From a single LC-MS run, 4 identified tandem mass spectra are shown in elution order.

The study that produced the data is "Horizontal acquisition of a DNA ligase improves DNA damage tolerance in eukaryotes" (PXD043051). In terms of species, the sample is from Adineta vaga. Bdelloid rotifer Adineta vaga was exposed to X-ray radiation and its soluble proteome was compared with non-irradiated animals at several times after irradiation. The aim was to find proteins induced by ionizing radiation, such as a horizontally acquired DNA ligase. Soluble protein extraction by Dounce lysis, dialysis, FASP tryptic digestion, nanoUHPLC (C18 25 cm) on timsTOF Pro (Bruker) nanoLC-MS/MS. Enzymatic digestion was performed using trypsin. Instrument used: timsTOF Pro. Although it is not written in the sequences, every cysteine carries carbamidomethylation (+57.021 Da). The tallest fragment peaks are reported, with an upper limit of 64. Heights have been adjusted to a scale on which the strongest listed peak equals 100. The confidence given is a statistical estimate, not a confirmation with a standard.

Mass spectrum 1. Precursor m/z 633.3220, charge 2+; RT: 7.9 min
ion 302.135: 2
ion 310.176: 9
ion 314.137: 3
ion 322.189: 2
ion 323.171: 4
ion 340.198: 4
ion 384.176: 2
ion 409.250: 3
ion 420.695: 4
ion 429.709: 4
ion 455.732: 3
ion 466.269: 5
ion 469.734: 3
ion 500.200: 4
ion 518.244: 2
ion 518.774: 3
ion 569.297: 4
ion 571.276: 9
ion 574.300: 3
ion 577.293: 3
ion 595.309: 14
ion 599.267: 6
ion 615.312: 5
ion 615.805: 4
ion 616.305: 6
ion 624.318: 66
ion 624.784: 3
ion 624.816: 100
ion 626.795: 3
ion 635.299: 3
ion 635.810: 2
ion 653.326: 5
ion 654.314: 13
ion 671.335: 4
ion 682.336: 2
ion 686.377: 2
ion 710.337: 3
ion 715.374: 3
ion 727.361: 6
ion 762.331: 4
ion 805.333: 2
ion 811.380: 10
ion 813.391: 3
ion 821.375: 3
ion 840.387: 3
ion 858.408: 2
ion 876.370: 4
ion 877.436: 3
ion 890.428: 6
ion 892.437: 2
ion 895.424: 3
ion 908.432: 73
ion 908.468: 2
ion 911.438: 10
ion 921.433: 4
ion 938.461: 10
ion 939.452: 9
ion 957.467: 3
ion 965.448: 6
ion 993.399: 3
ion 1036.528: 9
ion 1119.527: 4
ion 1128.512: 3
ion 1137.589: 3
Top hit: QTKPTDEGVYK
Conf.: 0.99
Formula: C55H88N14O20; Monoisotopic mass: 1264.6299 Da; Matched intensity: 75%; Cleavages seen: 10 of 10
Peak annotations:
ion 302.135: 2 = unassigned
ion 310.176: 9 = y2
ion 314.137: 3 = internal-PTD
ion 322.189: 2 = unassigned
ion 323.171: 4 = unassigned
ion 340.198: 4 = b3-H2O
ion 384.176: 2 = unassigned
ion 409.250: 3 = y3
ion 420.695: 4 = b8-NH3++
ion 429.709: 4 = unassigned
ion 455.732: 3 = unassigned
ion 466.269: 5 = y4
ion 469.734: 3 = b9-H2O++
ion 500.200: 4 = internal-PTDEG
ion 518.244: 2 = unassigned
ion 518.774: 3 = y9++
ion 569.297: 4 = y10++
ion 571.276: 9 = unassigned
ion 574.300: 3 = unassigned
ion 577.293: 3 = y5-H2O
ion 595.309: 14 = y5
ion 599.267: 6 = internal-PTDEGV
ion 615.312: 5 = unassigned
ion 615.805: 4 = unassigned
ion 616.305: 6 = unassigned
ion 624.318: 66 = precursor-H2O++
ion 624.784: 3 = unassigned
ion 624.816: 100 = precursor-NH3++
ion 626.795: 3 = unassigned
ion 635.299: 3 = unassigned
ion 635.810: 2 = unassigned
ion 653.326: 5 = b6-H2O
ion 654.314: 13 = b6-NH3
ion 671.335: 4 = b6
ion 682.336: 2 = unassigned
ion 686.377: 2 = unassigned
ion 710.337: 3 = y6
ion 715.374: 3 = unassigned
ion 727.361: 6 = unassigned
ion 762.331: 4 = unassigned
ion 805.333: 2 = unassigned
ion 811.380: 10 = y7
ion 813.391: 3 = unassigned
ion 821.375: 3 = unassigned
ion 840.387: 3 = b8-NH3
ion 858.408: 2 = unassigned
ion 876.370: 4 = unassigned
ion 877.436: 3 = unassigned
ion 890.428: 6 = y8-H2O
ion 892.437: 2 = unassigned
ion 895.424: 3 = unassigned
ion 908.432: 73 = y8
ion 908.468: 2 = unassigned
ion 911.438: 10 = unassigned
ion 921.433: 4 = unassigned
ion 938.461: 10 = b9-H2O
ion 939.452: 9 = b9-NH3
ion 957.467: 3 = unassigned
ion 965.448: 6 = unassigned
ion 993.399: 3 = unassigned
ion 1036.528: 9 = y9
ion 1119.527: 4 = b10
ion 1128.512: 3 = unassigned
ion 1137.589: 3 = y10

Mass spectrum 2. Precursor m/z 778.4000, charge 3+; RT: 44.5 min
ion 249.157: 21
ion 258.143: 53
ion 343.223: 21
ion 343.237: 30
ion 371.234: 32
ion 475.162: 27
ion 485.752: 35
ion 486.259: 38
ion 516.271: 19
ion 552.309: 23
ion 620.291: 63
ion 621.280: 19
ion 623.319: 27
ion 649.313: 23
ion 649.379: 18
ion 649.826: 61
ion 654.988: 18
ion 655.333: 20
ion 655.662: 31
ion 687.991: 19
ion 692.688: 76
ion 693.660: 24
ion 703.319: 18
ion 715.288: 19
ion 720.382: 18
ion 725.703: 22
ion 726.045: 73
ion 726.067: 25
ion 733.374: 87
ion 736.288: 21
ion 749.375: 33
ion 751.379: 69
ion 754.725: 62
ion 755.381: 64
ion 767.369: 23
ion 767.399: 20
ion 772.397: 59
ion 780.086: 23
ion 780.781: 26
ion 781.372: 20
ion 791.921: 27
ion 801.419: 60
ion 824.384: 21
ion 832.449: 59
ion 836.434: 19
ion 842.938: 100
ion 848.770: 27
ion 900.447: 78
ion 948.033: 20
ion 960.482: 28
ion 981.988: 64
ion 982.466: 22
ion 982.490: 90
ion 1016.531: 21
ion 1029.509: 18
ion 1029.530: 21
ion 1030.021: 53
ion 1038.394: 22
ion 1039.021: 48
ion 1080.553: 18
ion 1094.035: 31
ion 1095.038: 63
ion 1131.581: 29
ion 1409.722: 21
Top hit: ASVLYDKPTNQFHVLTNEEK
Conf.: 0.99
Formula: C104H161N27O34; Monoisotopic mass: 2332.1699 Da; Matched intensity: 46%; Cleavages seen: 10 of 19
Peak annotations:
ion 249.157: 21 = unassigned
ion 258.143: 53 = b3
ion 343.223: 21 = unassigned
ion 343.237: 30 = a4
ion 371.234: 32 = b4
ion 475.162: 27 = unassigned
ion 485.752: 35 = unassigned
ion 486.259: 38 = unassigned
ion 516.271: 19 = unassigned
ion 552.309: 23 = unassigned
ion 620.291: 63 = y5
ion 621.280: 19 = unassigned
ion 623.319: 27 = unassigned
ion 649.313: 23 = b6
ion 649.379: 18 = unassigned
ion 649.826: 61 = unassigned
ion 654.988: 18 = unassigned
ion 655.333: 20 = unassigned
ion 655.662: 31 = unassigned
ion 687.991: 19 = unassigned
ion 692.688: 76 = y17+++
ion 693.660: 24 = unassigned
ion 703.319: 18 = unassigned
ion 715.288: 19 = unassigned
ion 720.382: 18 = unassigned
ion 725.703: 22 = unassigned
ion 726.045: 73 = unassigned
ion 726.067: 25 = unassigned
ion 733.374: 87 = y6
ion 736.288: 21 = unassigned
ion 749.375: 33 = unassigned
ion 751.379: 69 = b13++
ion 754.725: 62 = y19+++
ion 755.381: 64 = unassigned
ion 767.369: 23 = unassigned
ion 767.399: 20 = unassigned
ion 772.397: 59 = precursor-H2O+++
ion 780.086: 23 = unassigned
ion 780.781: 26 = unassigned
ion 781.372: 20 = unassigned
ion 791.921: 27 = unassigned
ion 801.419: 60 = unassigned
ion 824.384: 21 = unassigned
ion 832.449: 59 = y7
ion 836.434: 19 = unassigned
ion 842.938: 100 = y14++
ion 848.770: 27 = unassigned
ion 900.447: 78 = y15++
ion 948.033: 20 = unassigned
ion 960.482: 28 = unassigned
ion 981.988: 64 = y16++
ion 982.466: 22 = unassigned
ion 982.490: 90 = y16++ 13C
ion 1016.531: 21 = unassigned
ion 1029.509: 18 = b18++
ion 1029.530: 21 = unassigned
ion 1030.021: 53 = y17-NH3++
ion 1038.394: 22 = unassigned
ion 1039.021: 48 = unassigned
ion 1080.553: 18 = unassigned
ion 1094.035: 31 = b19++
ion 1095.038: 63 = unassigned
ion 1131.581: 29 = y19++
ion 1409.722: 21 = unassigned

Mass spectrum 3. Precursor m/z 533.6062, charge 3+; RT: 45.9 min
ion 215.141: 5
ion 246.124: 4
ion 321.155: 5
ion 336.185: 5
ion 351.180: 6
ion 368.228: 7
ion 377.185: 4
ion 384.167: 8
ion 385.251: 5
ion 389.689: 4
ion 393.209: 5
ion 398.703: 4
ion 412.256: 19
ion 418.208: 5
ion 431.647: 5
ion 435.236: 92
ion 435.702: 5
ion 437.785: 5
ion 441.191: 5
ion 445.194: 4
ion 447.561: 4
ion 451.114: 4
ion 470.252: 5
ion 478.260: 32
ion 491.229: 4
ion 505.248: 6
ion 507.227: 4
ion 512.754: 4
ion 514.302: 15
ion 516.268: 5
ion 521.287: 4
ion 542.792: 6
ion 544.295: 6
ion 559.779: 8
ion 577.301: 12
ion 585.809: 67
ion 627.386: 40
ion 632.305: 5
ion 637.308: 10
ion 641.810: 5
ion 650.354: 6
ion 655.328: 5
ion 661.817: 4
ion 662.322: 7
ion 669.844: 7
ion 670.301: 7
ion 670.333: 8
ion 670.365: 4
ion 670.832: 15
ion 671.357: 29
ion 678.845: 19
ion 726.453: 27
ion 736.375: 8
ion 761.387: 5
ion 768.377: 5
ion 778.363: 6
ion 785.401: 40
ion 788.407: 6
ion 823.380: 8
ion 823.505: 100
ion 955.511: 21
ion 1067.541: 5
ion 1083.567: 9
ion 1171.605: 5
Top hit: EIWSQGINHVPYR
Conf.: 0.99
Formula: C73H107N21O20; Monoisotopic mass: 1597.8001 Da; Matched intensity: 46%; Cleavages seen: 7 of 12
Peak annotations:
ion 215.141: 5 = a2
ion 246.124: 4 = unassigned
ion 321.155: 5 = y2-NH3
ion 336.185: 5 = y5++
ion 351.180: 6 = internal-NHV
ion 368.228: 7 = unassigned
ion 377.185: 4 = unassigned
ion 384.167: 8 = unassigned
ion 385.251: 5 = unassigned
ion 389.689: 4 = unassigned
ion 393.209: 5 = y6++
ion 398.703: 4 = unassigned
ion 412.256: 19 = unassigned
ion 418.208: 5 = y3-NH3
ion 431.647: 5 = unassigned
ion 435.236: 92 = y3
ion 435.702: 5 = unassigned
ion 437.785: 5 = unassigned
ion 441.191: 5 = unassigned
ion 445.194: 4 = unassigned
ion 447.561: 4 = unassigned
ion 451.114: 4 = unassigned
ion 470.252: 5 = unassigned
ion 478.260: 32 = y8++
ion 491.229: 4 = unassigned
ion 505.248: 6 = unassigned
ion 507.227: 4 = unassigned
ion 512.754: 4 = unassigned
ion 514.302: 15 = unassigned
ion 516.268: 5 = unassigned
ion 521.287: 4 = unassigned
ion 542.792: 6 = unassigned
ion 544.295: 6 = unassigned
ion 559.779: 8 = unassigned
ion 577.301: 12 = y10-NH3++
ion 585.809: 67 = y10++
ion 627.386: 40 = unassigned
ion 632.305: 5 = unassigned
ion 637.308: 10 = unassigned
ion 641.810: 5 = unassigned
ion 650.354: 6 = unassigned
ion 655.328: 5 = unassigned
ion 661.817: 4 = unassigned
ion 662.322: 7 = unassigned
ion 669.844: 7 = y11-H2O++
ion 670.301: 7 = unassigned
ion 670.333: 8 = y11-NH3++
ion 670.365: 4 = unassigned
ion 670.832: 15 = unassigned
ion 671.357: 29 = y5
ion 678.845: 19 = y11++
ion 726.453: 27 = unassigned
ion 736.375: 8 = unassigned
ion 761.387: 5 = unassigned
ion 768.377: 5 = y6-NH3
ion 778.363: 6 = unassigned
ion 785.401: 40 = y6
ion 788.407: 6 = unassigned
ion 823.380: 8 = unassigned
ion 823.505: 100 = unassigned
ion 955.511: 21 = y8
ion 1067.541: 5 = unassigned
ion 1083.567: 9 = y9
ion 1171.605: 5 = unassigned

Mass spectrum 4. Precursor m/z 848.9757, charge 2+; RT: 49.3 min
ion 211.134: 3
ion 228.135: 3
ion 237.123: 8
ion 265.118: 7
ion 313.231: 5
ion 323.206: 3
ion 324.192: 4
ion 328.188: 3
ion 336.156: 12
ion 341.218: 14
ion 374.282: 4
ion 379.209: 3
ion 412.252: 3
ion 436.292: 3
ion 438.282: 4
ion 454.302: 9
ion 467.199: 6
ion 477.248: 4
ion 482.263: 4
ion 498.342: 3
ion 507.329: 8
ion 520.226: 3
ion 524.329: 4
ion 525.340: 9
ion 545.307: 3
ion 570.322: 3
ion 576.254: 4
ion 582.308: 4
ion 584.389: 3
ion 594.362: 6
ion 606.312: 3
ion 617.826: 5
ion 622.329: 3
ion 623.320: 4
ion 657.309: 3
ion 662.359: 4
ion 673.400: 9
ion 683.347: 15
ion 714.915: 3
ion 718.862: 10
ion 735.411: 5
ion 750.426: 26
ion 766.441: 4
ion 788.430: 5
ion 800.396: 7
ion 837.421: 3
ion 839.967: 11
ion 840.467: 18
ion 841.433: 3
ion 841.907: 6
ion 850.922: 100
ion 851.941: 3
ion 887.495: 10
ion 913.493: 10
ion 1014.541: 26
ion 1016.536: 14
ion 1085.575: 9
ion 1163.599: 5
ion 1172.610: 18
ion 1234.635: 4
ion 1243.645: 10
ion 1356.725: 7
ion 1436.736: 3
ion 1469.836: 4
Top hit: QVLLASATYPEHIVR
Conf.: 0.99
Formula: C77H125N21O22; Monoisotopic mass: 1695.9308 Da; Matched intensity: 46%; Cleavages seen: 9 of 14
Peak annotations:
ion 211.134: 3 = unassigned
ion 228.135: 3 = b2
ion 237.123: 8 = internal-TY-CO
ion 265.118: 7 = internal-TY
ion 313.231: 5 = unassigned
ion 323.206: 3 = b3-H2O
ion 324.192: 4 = b3-NH3
ion 328.188: 3 = unassigned
ion 336.156: 12 = internal-ATY
ion 341.218: 14 = b3
ion 374.282: 4 = unassigned
ion 379.209: 3 = unassigned
ion 412.252: 3 = unassigned
ion 436.292: 3 = b4-H2O
ion 438.282: 4 = unassigned
ion 454.302: 9 = b4
ion 467.199: 6 = unassigned
ion 477.248: 4 = internal-PEHI
ion 482.263: 4 = unassigned
ion 498.342: 3 = unassigned
ion 507.329: 8 = b5-H2O
ion 520.226: 3 = unassigned
ion 524.329: 4 = y4
ion 525.340: 9 = b5
ion 545.307: 3 = unassigned
ion 570.322: 3 = unassigned
ion 576.254: 4 = unassigned
ion 582.308: 4 = unassigned
ion 584.389: 3 = unassigned
ion 594.362: 6 = b6-H2O
ion 606.312: 3 = unassigned
ion 617.826: 5 = unassigned
ion 622.329: 3 = y11++
ion 623.320: 4 = unassigned
ion 657.309: 3 = unassigned
ion 662.359: 4 = unassigned
ion 673.400: 9 = unassigned
ion 683.347: 15 = unassigned
ion 714.915: 3 = unassigned
ion 718.862: 10 = unassigned
ion 735.411: 5 = y13++
ion 750.426: 26 = y6
ion 766.441: 4 = b8-H2O
ion 788.430: 5 = unassigned
ion 800.396: 7 = unassigned
ion 837.421: 3 = unassigned
ion 839.967: 11 = precursor-H2O++
ion 840.467: 18 = precursor-NH3++
ion 841.433: 3 = unassigned
ion 841.907: 6 = unassigned
ion 850.922: 100 = unassigned
ion 851.941: 3 = unassigned
ion 887.495: 10 = unassigned
ion 913.493: 10 = y7
ion 1014.541: 26 = y8
ion 1016.536: 14 = unassigned
ion 1085.575: 9 = y9
ion 1163.599: 5 = unassigned
ion 1172.610: 18 = y10
ion 1234.635: 4 = unassigned
ion 1243.645: 10 = y11
ion 1356.725: 7 = y12
ion 1436.736: 3 = unassigned
ion 1469.836: 4 = unassigned